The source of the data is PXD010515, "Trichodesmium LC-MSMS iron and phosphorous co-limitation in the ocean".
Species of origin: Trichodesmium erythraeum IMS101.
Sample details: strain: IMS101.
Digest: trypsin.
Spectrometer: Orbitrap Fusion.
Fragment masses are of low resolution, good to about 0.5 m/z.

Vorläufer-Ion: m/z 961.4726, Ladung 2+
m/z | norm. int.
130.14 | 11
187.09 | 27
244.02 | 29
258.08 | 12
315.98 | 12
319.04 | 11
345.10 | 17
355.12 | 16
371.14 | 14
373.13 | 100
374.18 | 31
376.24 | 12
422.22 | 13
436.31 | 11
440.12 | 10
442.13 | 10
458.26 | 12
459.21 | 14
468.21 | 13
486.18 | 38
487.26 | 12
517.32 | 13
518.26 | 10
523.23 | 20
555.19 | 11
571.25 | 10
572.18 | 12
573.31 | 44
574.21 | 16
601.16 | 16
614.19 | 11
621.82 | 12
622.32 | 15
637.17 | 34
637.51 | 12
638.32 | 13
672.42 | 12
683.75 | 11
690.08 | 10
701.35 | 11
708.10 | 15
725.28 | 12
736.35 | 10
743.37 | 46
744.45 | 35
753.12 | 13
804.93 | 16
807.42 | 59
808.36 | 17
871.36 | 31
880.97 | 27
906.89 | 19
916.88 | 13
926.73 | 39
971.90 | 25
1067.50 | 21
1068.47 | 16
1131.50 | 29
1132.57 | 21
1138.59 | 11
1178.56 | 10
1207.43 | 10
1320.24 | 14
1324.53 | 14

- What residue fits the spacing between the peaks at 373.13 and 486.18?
  The residue mass of leucine or isoleucine (L/I) is 113.08, which matches the gap of 113.05.

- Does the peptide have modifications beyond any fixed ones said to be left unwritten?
  Yes. What should be reported: oxidation on M9 and oxidation on M15.

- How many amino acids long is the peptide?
  It contains 19 residues.

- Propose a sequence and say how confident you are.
  DAGEIIQGM[Oxidation]AIAVNM[Oxidation]GATK [high, 99%]

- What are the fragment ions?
  319.04 y3 +ATK | 376.24 y4 +G | 523.23 y5 +M[Oxidation] | 637.17 y6 +N | 736.35 y7 +V | 807.42 y8 +A | 1138.59 y11 +M[Oxidation]AI | 187.09 b2 +DA | 244.02 b3 +G | 373.13 b4 +E | 486.18 b5 +I | 1178.56 y12-NH3 | 355.12 b4-H2O | 468.21 b5-H2O | 345.10 a4 | 458.26 a5 | 571.25 a6 | 374.18 b4 iso1 | 487.26 b5 iso1 | 808.36 y8 iso1

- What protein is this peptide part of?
  Glutathione reductase (Tery_4747, Q10VM1), residues 408 to 426.

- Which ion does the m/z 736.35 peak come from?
  For m/z 736.35, the assignment is y7: the last 7 residues (VNMGATK), charge 1+.

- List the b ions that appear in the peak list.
  b2, b3, b4 and b5.

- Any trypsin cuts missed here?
  Zero missed sites.